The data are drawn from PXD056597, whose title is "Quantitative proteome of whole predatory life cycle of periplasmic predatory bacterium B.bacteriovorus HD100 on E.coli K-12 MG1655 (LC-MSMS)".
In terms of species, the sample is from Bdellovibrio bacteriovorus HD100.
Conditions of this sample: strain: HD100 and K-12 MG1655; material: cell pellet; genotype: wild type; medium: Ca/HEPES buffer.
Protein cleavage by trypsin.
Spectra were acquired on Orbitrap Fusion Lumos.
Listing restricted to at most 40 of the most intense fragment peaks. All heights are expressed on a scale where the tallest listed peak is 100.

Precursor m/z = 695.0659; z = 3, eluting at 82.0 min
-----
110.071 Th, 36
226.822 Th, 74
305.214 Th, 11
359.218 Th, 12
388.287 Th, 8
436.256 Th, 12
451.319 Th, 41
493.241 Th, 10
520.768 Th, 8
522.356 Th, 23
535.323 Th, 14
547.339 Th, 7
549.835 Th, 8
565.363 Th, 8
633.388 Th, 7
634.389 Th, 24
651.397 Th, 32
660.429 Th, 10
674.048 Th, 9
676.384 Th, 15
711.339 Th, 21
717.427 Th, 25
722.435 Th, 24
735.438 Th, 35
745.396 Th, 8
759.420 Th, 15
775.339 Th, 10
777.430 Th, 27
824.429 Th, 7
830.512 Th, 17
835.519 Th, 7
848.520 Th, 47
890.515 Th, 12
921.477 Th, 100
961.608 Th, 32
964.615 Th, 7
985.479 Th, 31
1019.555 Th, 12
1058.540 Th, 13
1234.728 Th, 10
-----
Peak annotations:
451.32	y1 +K[TMTpro]
522.36	y2 +A
651.40	y3 +E
722.44	y4 +A
835.52	y5 +L
547.34	b2 +[TMTpro]-EI
676.38	b3 +E
777.43	b4 +T
890.52	b5 +L
1019.56	b6 +E
633.39	y3-H2O
759.42	b4-H2O
305.21	tag ion
Peptide candidates:
- [TMTpro]-EIETLETQLAEAK[TMTpro] (confident, 99%)
Elemental formula: C79[13C]14H157N17[15N]4O31
Monoisotopic mass: 2082.1705 Da
Precursor mass error: +2.6 ppm
Share of listed intensity explained: 28%
Cleavages seen: 10 of 12
Taxon: Bdellovibrio bacteriovorus
Precursor neutral mass: 2082.176 Da
Residues whose order the peaks leave open: E1-I2, T7-Q8